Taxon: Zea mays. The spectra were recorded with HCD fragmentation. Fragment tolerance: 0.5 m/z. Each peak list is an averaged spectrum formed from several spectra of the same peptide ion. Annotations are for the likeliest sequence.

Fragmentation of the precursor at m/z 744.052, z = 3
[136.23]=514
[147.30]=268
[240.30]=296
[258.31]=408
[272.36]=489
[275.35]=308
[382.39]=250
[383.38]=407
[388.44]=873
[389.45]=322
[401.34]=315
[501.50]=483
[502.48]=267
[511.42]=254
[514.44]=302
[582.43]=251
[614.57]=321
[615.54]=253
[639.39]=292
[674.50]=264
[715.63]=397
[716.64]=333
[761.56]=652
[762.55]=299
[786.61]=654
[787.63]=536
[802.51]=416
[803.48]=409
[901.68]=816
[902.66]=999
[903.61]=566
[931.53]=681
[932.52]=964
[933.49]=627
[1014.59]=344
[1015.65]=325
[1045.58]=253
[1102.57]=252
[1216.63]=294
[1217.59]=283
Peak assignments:
147.30,y1
275.35,y2
388.44,y3
501.50,y4
614.57,y5
715.63,y6
786.61,y7
901.68,y8
1014.59,y9
382.39,b3
511.42,b4
582.43,b5
639.39,b6
802.51,b7
931.53,b8
1216.63,b11
258.31,y2-NH3
136.23,Y immonium
389.45,y3 M+1
1217.59,b11 M+1
Possible peptides:
* LMHEAGYELGN(+0.98)LDATLILQK: firm
Elemental formula: C99H160N24O32S | Monoisotopic mass: 2229.1351 Da | Matched intensity: 49% | Order taken from the database: L1-H3, L9-N11